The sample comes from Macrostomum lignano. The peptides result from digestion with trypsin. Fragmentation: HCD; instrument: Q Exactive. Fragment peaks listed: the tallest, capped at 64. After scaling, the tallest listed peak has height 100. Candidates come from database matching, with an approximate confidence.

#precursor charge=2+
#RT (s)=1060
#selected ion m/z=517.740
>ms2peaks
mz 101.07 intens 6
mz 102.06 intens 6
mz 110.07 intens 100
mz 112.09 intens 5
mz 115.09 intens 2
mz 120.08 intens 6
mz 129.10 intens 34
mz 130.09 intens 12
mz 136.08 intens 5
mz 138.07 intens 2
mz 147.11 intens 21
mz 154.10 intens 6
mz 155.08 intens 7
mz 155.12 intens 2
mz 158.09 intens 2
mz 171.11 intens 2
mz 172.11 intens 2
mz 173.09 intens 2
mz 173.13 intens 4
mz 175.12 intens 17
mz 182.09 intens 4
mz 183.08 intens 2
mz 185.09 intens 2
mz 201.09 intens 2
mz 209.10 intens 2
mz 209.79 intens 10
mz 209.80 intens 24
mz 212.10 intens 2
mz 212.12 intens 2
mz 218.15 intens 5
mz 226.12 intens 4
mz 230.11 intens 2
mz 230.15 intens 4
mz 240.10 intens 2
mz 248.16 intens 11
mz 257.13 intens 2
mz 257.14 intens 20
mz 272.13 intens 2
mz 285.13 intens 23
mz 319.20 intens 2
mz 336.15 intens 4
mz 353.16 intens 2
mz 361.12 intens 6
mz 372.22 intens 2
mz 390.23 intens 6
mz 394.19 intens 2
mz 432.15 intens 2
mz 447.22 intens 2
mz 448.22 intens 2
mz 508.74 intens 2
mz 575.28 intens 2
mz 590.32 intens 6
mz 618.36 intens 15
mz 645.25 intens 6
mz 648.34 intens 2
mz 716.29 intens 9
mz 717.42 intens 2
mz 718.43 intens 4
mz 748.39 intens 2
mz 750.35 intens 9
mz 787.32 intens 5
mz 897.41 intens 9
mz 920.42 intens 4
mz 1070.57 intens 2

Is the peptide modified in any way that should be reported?
Yes, carbamidomethylation on C3.

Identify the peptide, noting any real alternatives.
HFC[+57.0215]AEAATK
Estimated confidence: confident, 99%
Also possible: none close

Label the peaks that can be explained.
102.06: immonium E | 110.07: immonium H | 120.08: immonium F | 129.10: y1-H2O | 130.09: y1-NH3 | 147.11: y1 | 155.08: int AT-H2O | 173.09: int AT | 183.08: int AE-H2O | 201.09: int AE | 230.15: y2-H2O | 248.16: y2 | 257.14: a2 | 272.13: int AEA | 285.13: b2 | 319.20: y3 | 361.12: int C[+57.0215]AE | 372.22: y4-H2O | 390.23: y4 | 432.15: int C[+57.0215]AEA | 508.74: prec-H2O 2+ | 590.32: y6 | 645.25: b5 | 716.29: b6 | 750.35: y7 | 787.32: b7 | 897.41: y8

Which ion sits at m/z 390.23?
Ion y4 is the peak at m/z 390.23: the last 4 residues (AATK), charge 1+.

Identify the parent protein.
Tubulin polymerization-promoting protein family member 3 (A0A1I8GFU7), residues 481 to 489; it is shared, with other genes numbering 6.

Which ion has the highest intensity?
The ion at m/z 110.07 is immonium H, corresponding to the immonium ion of histidine.

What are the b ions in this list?
b2, b5, b6 and b7.